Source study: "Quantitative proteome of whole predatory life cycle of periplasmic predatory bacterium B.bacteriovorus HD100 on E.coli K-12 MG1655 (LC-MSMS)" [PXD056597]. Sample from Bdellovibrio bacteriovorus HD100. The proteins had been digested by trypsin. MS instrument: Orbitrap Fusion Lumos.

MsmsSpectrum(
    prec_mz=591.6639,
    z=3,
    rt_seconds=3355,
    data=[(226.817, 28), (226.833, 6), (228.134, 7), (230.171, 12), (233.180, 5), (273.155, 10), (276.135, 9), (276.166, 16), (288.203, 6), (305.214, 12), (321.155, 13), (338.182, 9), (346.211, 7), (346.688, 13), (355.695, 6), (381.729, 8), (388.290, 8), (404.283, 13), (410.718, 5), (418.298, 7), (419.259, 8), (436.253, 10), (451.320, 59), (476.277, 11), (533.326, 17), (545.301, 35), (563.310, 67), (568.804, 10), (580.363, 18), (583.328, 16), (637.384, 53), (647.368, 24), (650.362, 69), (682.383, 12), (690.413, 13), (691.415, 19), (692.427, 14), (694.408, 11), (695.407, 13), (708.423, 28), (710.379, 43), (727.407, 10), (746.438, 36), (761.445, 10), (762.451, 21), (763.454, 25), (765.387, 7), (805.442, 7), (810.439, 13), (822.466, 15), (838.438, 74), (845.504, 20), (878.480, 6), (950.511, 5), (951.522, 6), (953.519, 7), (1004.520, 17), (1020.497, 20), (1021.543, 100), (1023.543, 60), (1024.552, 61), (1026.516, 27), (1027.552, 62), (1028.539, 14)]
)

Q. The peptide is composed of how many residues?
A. The peptide is 11 residues long.

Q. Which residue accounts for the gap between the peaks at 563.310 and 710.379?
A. Measured gap 147.069 versus residue mass 147.068: a match to phenylalanine (F).

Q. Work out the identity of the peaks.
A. {"y1": 451.32, "y2": 580.36, "y3": 637.38, "y4": 708.42, "y5": 822.47, "b1": 419.26, "b2": 476.28, "b3": 563.31, "b4": 710.38, "b5": 838.44, "b6": 951.52, "y4-H2O": 690.41, "y5-NH3": 805.44, "b3-H2O": 545.30, "a4": 682.38, "a5": 810.44, "whole tag": 305.21}

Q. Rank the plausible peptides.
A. (tmtpro)-NGSFQINAGEK(tmtpro) (0.99)
Further peaks fit a co-eluting peptide: (tmtpro)-LDNVVYR (2+), giving y2 338.18, b2 533.33, b3 647.37, y5 650.36, b4 746.44, y6 765.39, b5 845.50